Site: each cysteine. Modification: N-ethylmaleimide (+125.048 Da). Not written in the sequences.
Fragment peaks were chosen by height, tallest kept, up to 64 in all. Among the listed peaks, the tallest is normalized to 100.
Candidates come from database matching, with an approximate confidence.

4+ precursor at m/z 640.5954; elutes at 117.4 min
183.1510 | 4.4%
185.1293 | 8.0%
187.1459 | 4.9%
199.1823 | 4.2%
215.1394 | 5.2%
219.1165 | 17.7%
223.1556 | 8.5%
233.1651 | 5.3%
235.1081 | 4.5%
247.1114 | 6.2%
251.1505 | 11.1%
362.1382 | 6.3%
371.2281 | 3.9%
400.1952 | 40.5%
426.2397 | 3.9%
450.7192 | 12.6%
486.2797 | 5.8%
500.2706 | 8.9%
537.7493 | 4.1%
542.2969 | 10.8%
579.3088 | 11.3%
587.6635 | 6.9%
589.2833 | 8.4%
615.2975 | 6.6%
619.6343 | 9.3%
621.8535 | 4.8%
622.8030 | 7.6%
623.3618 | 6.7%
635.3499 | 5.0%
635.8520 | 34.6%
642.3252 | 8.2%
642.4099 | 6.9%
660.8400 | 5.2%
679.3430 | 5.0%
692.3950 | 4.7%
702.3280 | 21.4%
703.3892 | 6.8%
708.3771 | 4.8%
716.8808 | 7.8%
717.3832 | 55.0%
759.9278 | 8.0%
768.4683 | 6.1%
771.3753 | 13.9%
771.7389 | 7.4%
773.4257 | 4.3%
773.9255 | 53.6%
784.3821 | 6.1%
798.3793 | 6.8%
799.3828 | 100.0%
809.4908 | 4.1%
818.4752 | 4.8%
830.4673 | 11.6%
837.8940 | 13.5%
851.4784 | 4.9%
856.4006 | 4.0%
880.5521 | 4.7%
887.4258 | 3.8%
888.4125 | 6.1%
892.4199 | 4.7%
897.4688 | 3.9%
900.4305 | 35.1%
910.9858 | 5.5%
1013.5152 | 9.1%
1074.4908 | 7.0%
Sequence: K[Label:13C(6)15N(2)]R[Label:13C(6)15N(4)]EPLPTMDAIYLITPSDESVR[Label:13C(6)15N(4)] (almost certain, 99%)
Modified residues: a heavy SILAC label on K1, a heavy SILAC label on R2 and a heavy SILAC label on R22
Precursor mass error: +4.5 ppm
Backbone bonds with an ion: 13 of 21
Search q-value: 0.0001
Protein match: Protein ROP (Rop, Q07327)
Protein positions: 75-96
Taxon: Drosophila melanogaster
Neutral mass: 2558.352 Da
Residues the ladder does not order: K1-L5, P6-M8, D9-A10, S20-V21
Assignments: y1 at 185.1293, y3 at 371.2281, y4 at 500.2706, y5 at 615.2975, y6 at 702.3280, y7 at 799.3828, y7 2+ at 400.1952, y8 at 900.4305, y8 2+ at 450.7192, y9 at 1013.5152, b5 at 642.4099, b8 2+ at 486.2797, b10 2+ at 579.3088, b11 2+ at 635.8520, b12 2+ at 717.3832, b13 2+ at 773.9255, b14 2+ at 830.4673, b15 3+ at 587.6635, b12-H2O 2+ at 708.3771, internal IT-CO at 187.1459, internal IT at 215.1394

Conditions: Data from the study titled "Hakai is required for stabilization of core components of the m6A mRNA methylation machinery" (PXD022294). Material from Drosophila melanogaster was analysed. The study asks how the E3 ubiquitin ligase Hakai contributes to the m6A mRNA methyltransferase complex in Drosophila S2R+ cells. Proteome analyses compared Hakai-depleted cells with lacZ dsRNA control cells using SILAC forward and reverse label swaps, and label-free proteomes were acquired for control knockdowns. Experimental condition: strain: S2R+; material: cells; silac mix: Hakai knockdown (heavy) vs lacZ control knockdown (light), forward. The proteins were cleaved with trypsin. Setup: Q Exactive Plus, HCD.